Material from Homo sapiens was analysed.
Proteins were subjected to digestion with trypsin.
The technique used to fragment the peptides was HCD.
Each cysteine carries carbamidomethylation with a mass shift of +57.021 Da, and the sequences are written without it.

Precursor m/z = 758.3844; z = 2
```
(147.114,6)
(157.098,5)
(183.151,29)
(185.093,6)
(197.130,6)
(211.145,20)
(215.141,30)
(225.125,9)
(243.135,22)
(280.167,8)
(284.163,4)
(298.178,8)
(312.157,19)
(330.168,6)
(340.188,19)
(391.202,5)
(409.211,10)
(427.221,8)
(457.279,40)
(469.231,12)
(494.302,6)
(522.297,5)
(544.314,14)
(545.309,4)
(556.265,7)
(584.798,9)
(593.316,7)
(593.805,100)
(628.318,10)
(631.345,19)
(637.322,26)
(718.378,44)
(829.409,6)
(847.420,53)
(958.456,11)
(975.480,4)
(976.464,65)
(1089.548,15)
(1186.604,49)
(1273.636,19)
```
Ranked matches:
  ELSPLQ(deam)ESSSPGGVK (secure)
PTMs: deamidation on Q6
Calculated monoisotopic mass: 1514.7464 Da
Cleavages seen: 10 of 14
Protein: Myosin light chain kinase 3 (MYLK3, Q32MK0)
Position in protein: 399-413
Species: Homo sapiens
Order not shown by the fragments: E1-L2, P11-V14
Fragment annotation: y12^2 593.805; y10 976.464; y9 847.420; y12 1186.604; y8 718.378; y5 457.279; a2 215.141; int(PL-CO) 183.151; y13^2 637.322; b2 243.135; int(PL) 211.145; y7 631.345; y13 1273.636; b3-H2O 312.157; int(PLQ(deam)) 340.188; y11 1089.548; y6 544.314; int(PLQ(deam)E) 469.231; y10-H2O 958.456; y13-H2O^2 628.318; b4-H2O 409.211; y12-H2O^2 584.798; b2-H2O 225.125; int(LSP-H2O) 280.167; b4 427.221; int(LSP) 298.178; int(PLQ(deam)ES) 556.265; int(SP) 185.093; b3 330.168; y9-H2O 829.409; y1 147.114; int(GV) 157.098; b5-H2O 522.297